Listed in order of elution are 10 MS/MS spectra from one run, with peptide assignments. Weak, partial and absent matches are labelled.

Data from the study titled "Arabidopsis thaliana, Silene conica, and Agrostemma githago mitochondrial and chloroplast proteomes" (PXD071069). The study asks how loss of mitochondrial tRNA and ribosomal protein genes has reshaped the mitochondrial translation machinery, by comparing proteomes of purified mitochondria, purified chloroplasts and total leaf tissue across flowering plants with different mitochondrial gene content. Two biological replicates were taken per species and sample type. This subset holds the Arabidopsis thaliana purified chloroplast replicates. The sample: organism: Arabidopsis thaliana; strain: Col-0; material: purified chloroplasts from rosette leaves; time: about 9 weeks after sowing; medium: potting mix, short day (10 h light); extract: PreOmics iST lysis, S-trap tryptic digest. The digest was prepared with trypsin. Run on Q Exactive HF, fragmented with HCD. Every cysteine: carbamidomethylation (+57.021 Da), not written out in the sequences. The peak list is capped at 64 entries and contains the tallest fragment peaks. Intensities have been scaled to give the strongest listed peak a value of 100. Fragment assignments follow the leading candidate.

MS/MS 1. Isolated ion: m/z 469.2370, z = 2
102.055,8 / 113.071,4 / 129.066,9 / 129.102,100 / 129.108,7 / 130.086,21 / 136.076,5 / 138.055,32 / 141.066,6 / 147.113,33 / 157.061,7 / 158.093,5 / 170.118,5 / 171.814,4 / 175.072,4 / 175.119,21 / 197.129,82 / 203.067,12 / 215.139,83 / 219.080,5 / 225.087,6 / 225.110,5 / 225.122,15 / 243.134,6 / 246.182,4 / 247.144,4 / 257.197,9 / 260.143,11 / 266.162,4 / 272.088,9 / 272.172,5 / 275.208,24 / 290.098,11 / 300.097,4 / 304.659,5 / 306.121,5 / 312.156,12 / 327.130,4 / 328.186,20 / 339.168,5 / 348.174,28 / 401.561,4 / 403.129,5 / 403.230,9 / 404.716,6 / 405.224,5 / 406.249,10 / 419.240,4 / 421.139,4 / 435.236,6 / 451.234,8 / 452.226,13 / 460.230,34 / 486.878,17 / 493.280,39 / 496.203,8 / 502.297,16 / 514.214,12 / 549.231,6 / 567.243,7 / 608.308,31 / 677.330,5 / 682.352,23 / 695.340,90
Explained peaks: y1 +K at 147.113 | y2 +K at 275.208 | y3 +M at 406.249 | y4 +S at 493.280 | y4²⁺ at 247.144 | y5 +D at 608.308 | y5²⁺ at 304.659 | y6 +S at 695.340 | y6²⁺ at 348.174 | y7²⁺ +L at 404.716 | b2 +EL at 243.134 | y1-H2O at 129.102 | y1-NH3 at 130.086 | y2-H2O at 257.197 | y6-H2O at 677.330 | y6-H2O²⁺ at 339.168 | b2-H2O at 225.122 | b3-H2O at 312.156 | b5-H2O at 514.214 | a1 at 102.055 | a2 at 215.139 | precursor-H2O²⁺ at 460.230 | internal SD-CO at 175.072 | internal SD at 203.067 | internal SM at 219.080 | internal MK at 260.143 | internal SDS-H2O at 272.088 | internal SDS at 290.098 | internal SDSM at 421.139
Proposed peptide: ELSDSMKK
Estimated confidence: 0.99
Matched intensity: 63%
Bonds covered: 7 of 7

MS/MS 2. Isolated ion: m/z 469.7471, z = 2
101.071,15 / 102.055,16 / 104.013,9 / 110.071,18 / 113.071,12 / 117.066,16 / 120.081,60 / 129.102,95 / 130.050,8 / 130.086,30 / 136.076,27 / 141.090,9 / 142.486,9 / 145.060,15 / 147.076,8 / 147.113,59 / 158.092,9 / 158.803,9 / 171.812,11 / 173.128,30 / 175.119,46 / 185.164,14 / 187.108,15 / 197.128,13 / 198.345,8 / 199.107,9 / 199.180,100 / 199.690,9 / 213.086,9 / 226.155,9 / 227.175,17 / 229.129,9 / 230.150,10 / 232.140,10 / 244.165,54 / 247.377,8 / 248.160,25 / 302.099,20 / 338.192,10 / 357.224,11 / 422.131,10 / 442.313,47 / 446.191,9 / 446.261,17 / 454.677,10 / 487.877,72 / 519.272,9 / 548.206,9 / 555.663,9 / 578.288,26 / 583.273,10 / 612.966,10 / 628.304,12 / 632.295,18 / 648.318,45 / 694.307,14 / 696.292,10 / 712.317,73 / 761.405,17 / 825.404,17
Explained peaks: y1 +K at 147.113 | y2 +T at 248.160 | y5 +STM[Oxidation] at 583.273 | y6 +E at 712.317 | y7 +L at 825.404 | b2 +LL at 227.175 | y1-H2O at 129.102 | y1-NH3 at 130.086 | y2-H2O at 230.150 | y6-CH4SO at 648.318 | y6-H2O at 694.307 | y7-CH4SO at 761.405 | a2 at 199.180 | imm E at 102.055
Proposed peptide: LLESTM[Oxidation]TK
Estimated confidence: 0.90
Matched intensity: 40%
Bonds covered: 5 of 7

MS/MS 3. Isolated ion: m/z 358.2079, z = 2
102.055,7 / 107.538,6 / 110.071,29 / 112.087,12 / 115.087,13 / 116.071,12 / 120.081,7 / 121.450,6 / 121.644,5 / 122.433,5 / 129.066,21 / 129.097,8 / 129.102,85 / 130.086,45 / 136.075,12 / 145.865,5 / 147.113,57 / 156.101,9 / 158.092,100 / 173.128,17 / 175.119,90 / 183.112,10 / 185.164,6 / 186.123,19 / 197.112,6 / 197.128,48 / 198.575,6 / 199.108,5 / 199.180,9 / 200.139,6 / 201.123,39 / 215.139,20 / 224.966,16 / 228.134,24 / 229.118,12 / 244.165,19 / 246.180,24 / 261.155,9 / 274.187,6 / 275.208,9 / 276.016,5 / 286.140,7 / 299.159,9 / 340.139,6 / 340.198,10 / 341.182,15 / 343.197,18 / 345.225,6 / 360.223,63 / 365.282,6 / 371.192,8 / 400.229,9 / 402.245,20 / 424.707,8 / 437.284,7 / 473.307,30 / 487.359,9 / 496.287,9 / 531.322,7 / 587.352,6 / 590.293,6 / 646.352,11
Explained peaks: y1 +K at 147.113 | y3 +GG at 261.155 | y4 +V at 360.223 | y5 +L at 473.307 | y6 +N at 587.352 | y1-H2O at 129.102 | y1-NH3 at 130.086 | y2-H2O at 186.123 | y4-NH3 at 343.197
Proposed peptide: QNLVGGK
Estimated confidence: 0.90
Matched intensity: 30%
Bonds covered: 5 of 6

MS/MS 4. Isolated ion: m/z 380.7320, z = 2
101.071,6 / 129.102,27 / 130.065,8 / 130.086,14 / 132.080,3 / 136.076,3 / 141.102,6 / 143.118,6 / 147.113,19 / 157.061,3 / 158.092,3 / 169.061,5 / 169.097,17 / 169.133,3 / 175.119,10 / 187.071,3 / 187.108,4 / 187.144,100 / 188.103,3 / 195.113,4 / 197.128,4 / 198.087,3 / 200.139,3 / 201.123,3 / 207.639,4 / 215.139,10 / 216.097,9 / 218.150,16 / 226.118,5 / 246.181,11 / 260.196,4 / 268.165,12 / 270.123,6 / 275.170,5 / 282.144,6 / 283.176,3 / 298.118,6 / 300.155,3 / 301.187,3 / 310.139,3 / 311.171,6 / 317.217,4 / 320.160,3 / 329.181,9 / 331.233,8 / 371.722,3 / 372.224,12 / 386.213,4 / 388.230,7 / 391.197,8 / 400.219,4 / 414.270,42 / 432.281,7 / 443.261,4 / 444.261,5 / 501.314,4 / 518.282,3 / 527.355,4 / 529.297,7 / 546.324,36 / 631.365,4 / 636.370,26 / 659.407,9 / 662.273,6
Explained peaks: y1 +K at 147.113 | y2 +A at 218.150 | y3 +L at 331.233 | y4 +T at 432.281 | y5 +N at 546.324 | y6 +L at 659.407 | b2 +TL at 215.139 | b3 +N at 329.181 | y1-H2O at 129.102 | y1-NH3 at 130.086 | y2-H2O at 200.139 | y2-NH3 at 201.123 | y4-H2O at 414.270 | y4-H2O²⁺ at 207.639 | y5-NH3 at 529.297 | b2-H2O at 197.128 | b3-H2O at 311.171 | a2 at 187.144 | a3 at 301.187 | precursor-H2O²⁺ at 371.722 | internal NT-CO at 188.103 | internal NT-H2O at 198.087 | internal NT at 216.097 | internal NTLA at 400.219
Proposed peptide: TLNTLAK
Estimated confidence: 0.95
Matched intensity: 59%
Bonds covered: 6 of 6

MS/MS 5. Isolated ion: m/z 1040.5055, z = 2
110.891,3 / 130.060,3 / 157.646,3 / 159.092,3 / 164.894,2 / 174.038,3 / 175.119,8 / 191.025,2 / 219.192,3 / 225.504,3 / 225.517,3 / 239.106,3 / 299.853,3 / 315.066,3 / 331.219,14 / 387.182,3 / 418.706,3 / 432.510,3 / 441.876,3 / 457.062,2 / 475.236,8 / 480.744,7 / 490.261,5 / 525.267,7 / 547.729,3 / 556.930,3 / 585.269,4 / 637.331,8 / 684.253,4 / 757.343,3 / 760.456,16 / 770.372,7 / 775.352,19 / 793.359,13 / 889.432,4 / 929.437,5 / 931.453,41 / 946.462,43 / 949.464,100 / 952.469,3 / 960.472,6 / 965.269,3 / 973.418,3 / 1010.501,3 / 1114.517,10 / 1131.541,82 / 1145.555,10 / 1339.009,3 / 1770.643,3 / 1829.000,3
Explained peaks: y1 +R at 175.119 | y2 +R at 331.219 | y7 at 949.464 | b4 at 387.182 | b11 at 1131.541 | y7-H2O at 931.453 | y16-H2O²⁺ at 946.462 | b11-NH3 at 1114.517 | imm W at 159.092
Proposed peptide: AVSETSDELAKWYGPDRR
Estimated confidence: 0.60

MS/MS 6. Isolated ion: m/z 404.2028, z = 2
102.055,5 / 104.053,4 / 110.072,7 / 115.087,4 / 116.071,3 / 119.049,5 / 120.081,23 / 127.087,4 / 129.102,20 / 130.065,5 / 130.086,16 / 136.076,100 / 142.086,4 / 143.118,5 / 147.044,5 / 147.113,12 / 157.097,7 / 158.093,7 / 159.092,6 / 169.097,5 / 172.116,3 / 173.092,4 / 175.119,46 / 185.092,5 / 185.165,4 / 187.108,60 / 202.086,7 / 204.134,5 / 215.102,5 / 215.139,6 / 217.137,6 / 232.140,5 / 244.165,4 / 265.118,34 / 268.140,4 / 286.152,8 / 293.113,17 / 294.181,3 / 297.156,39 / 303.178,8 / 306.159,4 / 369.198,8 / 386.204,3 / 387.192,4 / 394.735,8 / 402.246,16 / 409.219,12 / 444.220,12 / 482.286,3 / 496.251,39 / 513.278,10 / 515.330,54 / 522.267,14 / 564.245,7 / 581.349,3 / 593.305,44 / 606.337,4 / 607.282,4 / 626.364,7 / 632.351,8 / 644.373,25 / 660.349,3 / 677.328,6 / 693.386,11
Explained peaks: y1 +R at 175.119 | y3 +SF at 409.219 | y4 +S at 496.251 | y5 +P at 593.305 | y5²⁺ at 297.156 | b2 +DV at 215.102 | y1-NH3 at 158.093 | a2 at 187.108 | imm F at 120.081
Proposed peptide: DVPSSFR
Estimated confidence: 0.55

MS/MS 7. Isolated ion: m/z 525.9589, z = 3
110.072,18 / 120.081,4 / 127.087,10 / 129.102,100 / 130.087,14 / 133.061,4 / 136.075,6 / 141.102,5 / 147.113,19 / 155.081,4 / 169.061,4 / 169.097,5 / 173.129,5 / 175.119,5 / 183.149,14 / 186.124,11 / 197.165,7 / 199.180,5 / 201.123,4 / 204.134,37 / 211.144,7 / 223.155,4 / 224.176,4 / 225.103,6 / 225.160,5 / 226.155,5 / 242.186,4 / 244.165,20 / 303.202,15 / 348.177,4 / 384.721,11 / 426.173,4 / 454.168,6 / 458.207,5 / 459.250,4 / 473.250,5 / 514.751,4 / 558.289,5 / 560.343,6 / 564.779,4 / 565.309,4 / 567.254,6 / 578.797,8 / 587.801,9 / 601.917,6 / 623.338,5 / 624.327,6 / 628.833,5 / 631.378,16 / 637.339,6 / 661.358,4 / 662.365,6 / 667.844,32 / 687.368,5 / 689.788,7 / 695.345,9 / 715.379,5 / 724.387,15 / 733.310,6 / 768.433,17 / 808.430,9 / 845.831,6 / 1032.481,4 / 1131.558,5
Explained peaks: y1 +K at 147.113 | y3²⁺ +FL at 204.134 | y10²⁺ at 624.327 | y11²⁺ +S at 667.844 | y12²⁺ +L at 724.387 | b2 +KL at 242.186 | b12²⁺ at 715.379 | y1-H2O at 129.102 | y1-NH3 at 130.087 | b2-H2O at 224.176 | b2-NH3 at 225.160 | imm F at 120.081
Proposed peptide: KLSEANQQNRFLK
Estimated confidence: 0.90
Matched intensity: 40%
Bonds covered: 5 of 12

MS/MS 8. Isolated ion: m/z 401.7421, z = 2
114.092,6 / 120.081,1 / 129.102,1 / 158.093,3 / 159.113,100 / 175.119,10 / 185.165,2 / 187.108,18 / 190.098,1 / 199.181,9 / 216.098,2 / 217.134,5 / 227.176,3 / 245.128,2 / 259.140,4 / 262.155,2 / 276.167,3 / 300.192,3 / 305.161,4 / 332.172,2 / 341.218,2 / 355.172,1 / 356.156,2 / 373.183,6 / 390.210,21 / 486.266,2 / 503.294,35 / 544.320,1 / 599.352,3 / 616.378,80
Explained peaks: y1 +R at 175.119 | y2 +T at 276.167 | y3 +N at 390.210 | y4 +L at 503.294 | y5 +L at 616.378 | b2 +SV at 187.108 | b3 +L at 300.192 | y1-NH3 at 158.093 | y2-NH3 at 259.140 | y3-NH3 at 373.183 | y4-NH3 at 486.266 | y5-NH3 at 599.352 | a2 at 159.113 | internal LL-CO at 199.181 | internal NT at 216.098 | internal LL at 227.176 | internal LLN at 341.218
Proposed peptide: SVLLNTR
Estimated confidence: 0.85
Matched intensity: 91%
Bonds covered: 5 of 6

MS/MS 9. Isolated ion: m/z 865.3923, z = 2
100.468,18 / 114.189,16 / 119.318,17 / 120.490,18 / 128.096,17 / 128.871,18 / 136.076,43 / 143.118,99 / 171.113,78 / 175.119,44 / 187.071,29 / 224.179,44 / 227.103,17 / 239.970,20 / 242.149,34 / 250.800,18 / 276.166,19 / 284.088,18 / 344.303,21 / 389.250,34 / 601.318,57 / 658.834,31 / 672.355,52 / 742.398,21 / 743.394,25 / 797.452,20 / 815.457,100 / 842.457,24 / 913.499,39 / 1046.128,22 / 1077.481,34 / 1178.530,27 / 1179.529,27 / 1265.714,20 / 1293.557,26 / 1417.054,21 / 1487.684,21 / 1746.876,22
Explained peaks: y5 at 601.318 | y6 +A at 672.355 | y7 +A at 743.394 | y8 +V at 842.457 | y9 +A at 913.499 | b3-H2O at 284.088
Proposed peptide: DGEEGEEAAVAAPEEVK
Estimated confidence: 0.90
Matched intensity: 18%
Bonds covered: 5 of 16

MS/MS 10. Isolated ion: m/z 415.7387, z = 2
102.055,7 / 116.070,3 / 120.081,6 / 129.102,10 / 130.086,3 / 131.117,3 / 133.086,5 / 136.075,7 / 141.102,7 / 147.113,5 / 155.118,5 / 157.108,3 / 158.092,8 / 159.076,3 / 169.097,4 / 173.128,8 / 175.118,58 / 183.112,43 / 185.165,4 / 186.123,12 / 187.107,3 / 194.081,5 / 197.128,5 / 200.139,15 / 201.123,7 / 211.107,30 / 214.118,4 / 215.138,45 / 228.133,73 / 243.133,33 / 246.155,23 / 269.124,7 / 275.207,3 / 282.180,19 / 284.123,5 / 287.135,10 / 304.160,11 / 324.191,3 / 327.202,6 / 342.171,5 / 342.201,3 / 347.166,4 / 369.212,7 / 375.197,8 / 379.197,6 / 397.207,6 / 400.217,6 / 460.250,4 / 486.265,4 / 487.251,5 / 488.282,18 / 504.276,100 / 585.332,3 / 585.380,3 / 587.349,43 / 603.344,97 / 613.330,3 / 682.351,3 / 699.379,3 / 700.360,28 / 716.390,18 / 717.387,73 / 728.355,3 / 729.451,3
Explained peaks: y1 +R at 175.118 | y2 +E at 304.160 | y4 +SL at 504.276 | y5 +V at 603.344 | y6 +N at 717.387 | b2 +LN at 228.133 | b3 +V at 327.202 | y1-H2O at 157.108 | y1-NH3 at 158.092 | y2-NH3 at 287.135 | y3-NH3 at 400.217 | y4-H2O at 486.265 | y4-NH3 at 487.251 | y5-H2O at 585.332 | y6-H2O at 699.379 | y6-NH3 at 700.360 | b2-NH3 at 211.107 | b4-NH3 at 397.207 | a2 at 200.139 | internal VS-H2O at 169.097 | internal SL-CO at 173.128 | internal SL-H2O at 183.112 | internal NV-CO at 186.123 | internal VS at 187.107 | internal SL at 201.123 | internal NV at 214.118 | internal LE-CO at 215.138 | internal LE at 243.133 | imm E at 102.055
Proposed peptide: LNVSLER
Estimated confidence: 0.90
Matched intensity: 73%
Bonds covered: 5 of 6